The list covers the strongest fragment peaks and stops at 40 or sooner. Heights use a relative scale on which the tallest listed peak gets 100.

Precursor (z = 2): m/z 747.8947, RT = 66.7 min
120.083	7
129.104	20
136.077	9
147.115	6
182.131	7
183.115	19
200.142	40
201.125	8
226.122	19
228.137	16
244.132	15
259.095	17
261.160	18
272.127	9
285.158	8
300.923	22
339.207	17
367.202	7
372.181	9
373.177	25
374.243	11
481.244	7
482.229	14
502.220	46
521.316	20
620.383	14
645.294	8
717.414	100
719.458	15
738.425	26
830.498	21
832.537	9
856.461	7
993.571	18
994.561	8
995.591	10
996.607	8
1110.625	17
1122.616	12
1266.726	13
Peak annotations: y6 717.414 | y7 +I 830.498 | y8 +Y 993.571 | y9 +E 1122.616 | b2 +[Carbamyl]-SI 244.132 | b3 +E 373.177 | b4 +E 502.220 | b2-H2O 226.122 | internal IEE 372.181 | immonium F 120.083 | immonium Y 136.077
What it could be:
- [Carbamyl]-SIEEYIPFANLR - weak

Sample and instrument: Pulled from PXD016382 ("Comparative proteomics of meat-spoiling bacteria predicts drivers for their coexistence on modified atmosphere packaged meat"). Recorded for this sample: material: bacterial cells; medium: meat simulation medium; time: exponential growth phase. Cleaved with trypsin. Spectra were recorded on Q Exactive HF-X using HCD fragmentation.